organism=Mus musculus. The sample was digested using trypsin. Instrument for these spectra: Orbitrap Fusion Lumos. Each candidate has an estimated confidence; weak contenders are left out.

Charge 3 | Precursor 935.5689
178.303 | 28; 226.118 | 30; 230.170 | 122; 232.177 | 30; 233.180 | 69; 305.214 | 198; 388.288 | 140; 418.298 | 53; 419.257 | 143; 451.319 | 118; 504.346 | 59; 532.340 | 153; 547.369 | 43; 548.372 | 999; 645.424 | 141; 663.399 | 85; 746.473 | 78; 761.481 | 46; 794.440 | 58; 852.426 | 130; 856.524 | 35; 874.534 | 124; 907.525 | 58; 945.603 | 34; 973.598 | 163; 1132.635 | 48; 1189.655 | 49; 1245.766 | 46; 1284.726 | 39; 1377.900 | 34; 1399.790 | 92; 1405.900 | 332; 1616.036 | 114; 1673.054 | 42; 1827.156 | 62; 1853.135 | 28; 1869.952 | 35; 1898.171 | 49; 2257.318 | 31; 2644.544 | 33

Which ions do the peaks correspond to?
{"451.319": "y1", "548.372": "y2", "663.399": "y3", "794.440": "y4", "907.525": "y5", "1132.635": "y7", "1189.655": "y8", "1399.790": "y10", "419.257": "b1", "532.340": "b2", "645.424": "b3", "746.473": "b4", "874.534": "b5", "973.598": "b6", "1405.900": "b7", "1616.036": "b9", "1673.054": "b10", "1898.171": "b12", "2257.318": "b15", "1284.726": "y9-H2O", "856.524": "b5-H2O", "504.346": "a2", "945.603": "a6", "1377.900": "a7", "226.118": "int. PQ", "761.481": "int. TQVK[TMTpro]", "305.214": "cleaved tag"}

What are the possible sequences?
[TMTpro]-NILTQVK[TMTpro]PLGPQLMDPK[TMTpro] 0.99